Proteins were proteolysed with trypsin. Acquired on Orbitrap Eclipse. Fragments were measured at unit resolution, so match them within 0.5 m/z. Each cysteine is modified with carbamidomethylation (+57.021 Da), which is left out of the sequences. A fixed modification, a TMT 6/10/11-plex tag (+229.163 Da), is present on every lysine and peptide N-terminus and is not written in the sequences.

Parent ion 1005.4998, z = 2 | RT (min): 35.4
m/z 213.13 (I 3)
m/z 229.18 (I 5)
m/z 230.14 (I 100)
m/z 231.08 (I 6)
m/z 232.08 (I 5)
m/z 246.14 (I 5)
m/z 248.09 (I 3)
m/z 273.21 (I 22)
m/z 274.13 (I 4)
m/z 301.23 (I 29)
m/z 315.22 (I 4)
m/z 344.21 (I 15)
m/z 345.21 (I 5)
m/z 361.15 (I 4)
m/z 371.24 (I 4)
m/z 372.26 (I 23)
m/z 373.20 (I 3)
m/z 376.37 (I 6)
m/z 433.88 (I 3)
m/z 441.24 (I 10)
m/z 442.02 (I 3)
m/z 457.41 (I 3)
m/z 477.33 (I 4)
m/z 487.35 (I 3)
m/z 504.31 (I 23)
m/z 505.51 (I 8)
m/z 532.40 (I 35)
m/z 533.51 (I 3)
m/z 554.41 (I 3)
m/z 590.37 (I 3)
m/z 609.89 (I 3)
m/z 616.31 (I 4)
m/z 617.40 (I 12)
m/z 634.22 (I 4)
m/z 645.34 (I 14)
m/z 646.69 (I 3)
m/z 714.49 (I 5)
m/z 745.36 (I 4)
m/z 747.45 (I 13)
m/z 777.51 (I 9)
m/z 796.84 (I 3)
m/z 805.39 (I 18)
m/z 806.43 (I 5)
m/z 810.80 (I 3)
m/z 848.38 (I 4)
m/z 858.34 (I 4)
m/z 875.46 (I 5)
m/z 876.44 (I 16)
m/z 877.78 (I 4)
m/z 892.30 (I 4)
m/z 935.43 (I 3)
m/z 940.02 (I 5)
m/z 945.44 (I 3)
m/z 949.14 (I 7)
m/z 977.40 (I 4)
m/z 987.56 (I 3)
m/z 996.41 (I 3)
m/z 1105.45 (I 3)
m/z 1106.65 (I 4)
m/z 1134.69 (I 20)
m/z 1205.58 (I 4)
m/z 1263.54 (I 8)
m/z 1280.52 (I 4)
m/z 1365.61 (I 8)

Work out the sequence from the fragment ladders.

Precursor record: m/z 1005.4998 | charge 2+ | neutral mass 2008.985 Da.

y series, reading in from the C-terminus, initial value water plus a proton (19.018):
y? 747.45: +728.43 = an unread stretch
y? 1134.69: +387.24 = an unread stretch
y? 1205.58: +70.89 = A
y? 1365.61: +160.03 = C(+57.02)
Spacing between the final y ion and MH+: 644.38 = an unread stretch

The b ladder begins at 1.007 (a proton) and is read from the N-terminus:
b1 301.23: +300.22 = A with the terminal +229.16
b2 372.26: +71.03 = A
b3 532.40: +160.14 = C(+57.02)
b4 645.34: +112.94 = L/I
b5 805.39: +160.05 = C(+57.02)
b? 1263.54: +458.15 = perhaps K(+229.16) + T (order unknown)
Difference between MH+ less water and the last b ion: 728.44 = an unread stretch

From these steps alone: AACLCA[387.24][728.43]. L stands for leucine or isoleucine, which have the same mass.

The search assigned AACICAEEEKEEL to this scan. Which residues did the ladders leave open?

EEE accounts for the 387.24 gap (calc. 387.128).
K(tmt)EEL accounts for the 728.43 gap (calc. 728.427).
Peptide mass: 2008.985 Da (calculated).

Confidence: very strong, 99%
Explained peaks: 532.40 -> b3 | 301.23 -> b1 | 372.26 -> b2 | 504.31 -> a3 | 273.21 -> a1 | 1134.69 -> y7 | 805.39 -> b5 | 876.44 -> b6 or y5 | 344.21 -> a2 | 645.34 -> b4 | 747.45 -> y4 | 617.40 -> a4 | 777.51 -> a5 | 1263.54 -> b9 | 1365.61 -> y9 | 806.43 -> b5 iso1 | 1205.58 -> y8 | 533.51 -> b3 iso1